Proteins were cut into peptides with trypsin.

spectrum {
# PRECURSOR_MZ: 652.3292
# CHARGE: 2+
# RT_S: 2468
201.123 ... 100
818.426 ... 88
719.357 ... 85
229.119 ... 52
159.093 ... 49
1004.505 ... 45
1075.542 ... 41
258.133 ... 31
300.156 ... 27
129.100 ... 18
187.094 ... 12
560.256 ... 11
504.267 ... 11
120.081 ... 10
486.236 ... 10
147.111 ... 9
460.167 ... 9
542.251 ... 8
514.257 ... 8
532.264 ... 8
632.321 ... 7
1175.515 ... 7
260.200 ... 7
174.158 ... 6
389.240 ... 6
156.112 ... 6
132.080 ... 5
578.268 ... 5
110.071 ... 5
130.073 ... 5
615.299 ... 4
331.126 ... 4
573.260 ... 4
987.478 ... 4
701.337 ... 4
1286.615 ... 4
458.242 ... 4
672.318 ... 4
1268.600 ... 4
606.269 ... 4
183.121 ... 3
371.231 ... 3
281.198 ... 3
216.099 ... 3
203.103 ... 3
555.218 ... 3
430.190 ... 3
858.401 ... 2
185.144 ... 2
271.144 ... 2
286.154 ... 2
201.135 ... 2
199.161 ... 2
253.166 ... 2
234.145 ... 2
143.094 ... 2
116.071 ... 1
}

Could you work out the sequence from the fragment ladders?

Precursor m/z 652.3292 at 2+ works out to 1302.644 Da neutral mass.

y fragments, read from the C-terminus, starting with one water and one proton (19.018):
y1 147.111: +128.093 = K
y2 260.200: +113.089 = L/I
y3 389.240: +129.040 = E
y4 504.267: +115.027 = D
y5 632.321: +128.054 = Q
y6 719.357: +87.036 = S
y7 818.426: +99.069 = V
y8 1004.505: +186.079 = W
y9 1075.542: +71.037 = A
MH+ minus the last y ion: 228.11 = a gap that may be D + L/I, or E + V, or M + P (this step gives no order)

With a proton (1.007) as the starting point, the b ladder from the N-terminus reads:
b2 229.119: +228.112 = a gap that may be D + L/I, or E + V, or M + P (this step gives no order)
b3 300.156: +71.037 = A
b4 486.236: +186.080 = W

Reading, N- to C-terminus: (228.112 Da)AWVSQDELK (unresolved stretches are given as masses). Each L may be isoleucine.

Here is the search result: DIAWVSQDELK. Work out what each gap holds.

228.112 = DI (calculated 228.111)
Calculated mass 1302.646 Da; observed 1302.644 Da.

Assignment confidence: very strong, 99%
Identified fragments: 147.111 y(1) | 159.093 imm(W) | 201.123 a(2) | 216.099 internal SQ | 229.119 b(2) | 260.200 y(2) | 286.154 internal WV | 300.156 b(3) | 331.126 internal SQD | 371.231 y(3)-H2O | 389.240 y(3) | 430.190 internal VSQD | 458.242 a(4) | 460.167 internal SQDE | 486.236 b(4) | 504.267 y(4) | 615.299 y(5)-NH3 | 632.321 y(5) | 719.357 y(6) | 818.426 y(7) | 987.478 y(8)-NH3 | 1004.505 y(8) | 1075.542 y(9)